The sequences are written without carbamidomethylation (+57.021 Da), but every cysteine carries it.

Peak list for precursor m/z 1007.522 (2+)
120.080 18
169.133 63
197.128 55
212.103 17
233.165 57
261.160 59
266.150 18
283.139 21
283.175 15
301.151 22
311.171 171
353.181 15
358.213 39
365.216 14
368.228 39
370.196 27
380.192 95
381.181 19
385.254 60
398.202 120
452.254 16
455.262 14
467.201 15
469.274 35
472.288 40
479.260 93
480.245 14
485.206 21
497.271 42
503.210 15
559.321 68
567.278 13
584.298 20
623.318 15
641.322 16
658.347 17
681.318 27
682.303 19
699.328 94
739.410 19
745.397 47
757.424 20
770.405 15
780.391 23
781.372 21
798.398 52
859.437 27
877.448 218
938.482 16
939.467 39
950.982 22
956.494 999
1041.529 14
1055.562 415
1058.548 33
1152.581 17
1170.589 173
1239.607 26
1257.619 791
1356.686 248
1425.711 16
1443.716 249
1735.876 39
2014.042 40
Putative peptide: LFPVNSVSDVPNWSSPLR - near certain
Monoisotopic mass: 2013.0320 Da
Intensity explained: 86%
Bond coverage: 14 of 17
What each peak is: 120.080 (immonium F), 169.133 (int. PV-28), 197.128 (int. PV), 212.103 (int. PN), 233.165 (a2), 261.160 (b2), 283.139 (int. VNS-18), 301.151 (int. VNS), 311.171 (int. PVN), 358.213 (b3), 368.228 (y3-17), 385.254 (y3), 398.202 (int. PVNS), 455.262 (y4-17), 472.288 (y4), 497.271 (int. PVNSV), 559.321 (y5), 641.322 (b6-17), 658.347 (b6), 739.410 (b7-18), 745.397 (y6), 757.424 (b7), 859.437 (y7), 877.448 (y16(2+)), 938.482 (y8-18), 939.467 (y8-17), 950.982 (y17(2+)), 956.494 (y8), 1041.529 (b10-17), 1055.562 (y9), 1058.548 (b10), 1152.581 (y10-18), 1170.589 (y10), 1239.607 (y11-18), 1257.619 (y11), 1356.686 (y12), 1425.711 (y13-18), 1443.716 (y13), 1735.876 (y16-18), 2014.042 (prec)

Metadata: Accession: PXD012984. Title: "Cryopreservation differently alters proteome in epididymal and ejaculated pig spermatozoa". The biological source of the sample is Sus scrofa domesticus. Sample conditions: material: spermatozoa. Protein cleavage by trypsin. Recorded on TripleTOF 5600.